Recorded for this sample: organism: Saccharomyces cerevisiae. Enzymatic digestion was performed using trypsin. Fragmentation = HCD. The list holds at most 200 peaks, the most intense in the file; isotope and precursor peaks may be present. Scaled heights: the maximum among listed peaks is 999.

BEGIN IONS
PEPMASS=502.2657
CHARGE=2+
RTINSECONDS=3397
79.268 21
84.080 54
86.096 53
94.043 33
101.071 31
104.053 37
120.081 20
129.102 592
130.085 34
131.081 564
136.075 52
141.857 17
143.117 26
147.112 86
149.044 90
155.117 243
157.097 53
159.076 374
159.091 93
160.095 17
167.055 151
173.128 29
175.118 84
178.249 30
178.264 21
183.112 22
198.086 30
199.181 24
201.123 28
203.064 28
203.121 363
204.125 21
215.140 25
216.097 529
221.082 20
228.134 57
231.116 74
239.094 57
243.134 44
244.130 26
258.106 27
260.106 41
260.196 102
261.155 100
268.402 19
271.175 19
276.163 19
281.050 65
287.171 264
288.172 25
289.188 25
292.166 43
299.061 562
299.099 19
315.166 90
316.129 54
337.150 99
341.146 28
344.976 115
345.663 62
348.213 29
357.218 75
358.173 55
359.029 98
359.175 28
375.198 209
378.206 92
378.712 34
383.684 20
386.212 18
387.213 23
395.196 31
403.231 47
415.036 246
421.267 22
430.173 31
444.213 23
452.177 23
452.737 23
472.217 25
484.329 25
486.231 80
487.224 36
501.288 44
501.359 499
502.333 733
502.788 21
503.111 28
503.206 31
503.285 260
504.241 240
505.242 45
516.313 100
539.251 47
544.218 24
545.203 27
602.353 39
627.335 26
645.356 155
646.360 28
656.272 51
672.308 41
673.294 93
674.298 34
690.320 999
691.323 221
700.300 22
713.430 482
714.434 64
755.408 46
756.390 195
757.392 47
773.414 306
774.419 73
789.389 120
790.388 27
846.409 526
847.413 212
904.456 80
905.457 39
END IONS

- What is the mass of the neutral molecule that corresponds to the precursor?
  Mass (neutral) 1002.517 Da, computed as (m/z − 1.00728) × 2.

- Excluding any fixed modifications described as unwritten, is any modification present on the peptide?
  Nope.

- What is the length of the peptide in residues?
  It contains 9 residues.

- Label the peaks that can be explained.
  147.11 [y1], 289.19 [y3], 403.23 [y4], 516.31 [y5], 645.36 [y6], 773.41 [y7], 387.21 [y7++], 904.46 [y8], 452.74 [y8++], 231.12 [b2], 129.10 [y1-H2O], 130.09 [y1-NH3], 201.12 [y2-NH3], 271.18 [y3-H2O], 755.41 [y7-H2O], 756.39 [y7-NH3], 378.21 [y7-H2O++], 444.21 [y8-NH3++], 203.12 [a2], 84.08 [immonium K-NH3], 86.10 [immonium L/I], 101.07 [immonium Q], 104.05 [immonium M], 204.13 [a2 isotope], 646.36 [y6 isotope], 757.39 [y7-NH3 isotope], 774.42 [y7 isotope], 905.46 [y8 isotope]

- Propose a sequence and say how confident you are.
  {"VMQELNAAK": "near certain, 99%"}
Likely interfering peptide: SAGVWENNK, charge 2, m/z 502.74; its peaks: 159.08 [b2], 216.10 [b3], 261.16 [y2], 315.17 [b4], 375.20 [y3], 504.24 [y4], 690.32 [y5], 789.39 [y6], 846.41 [y7]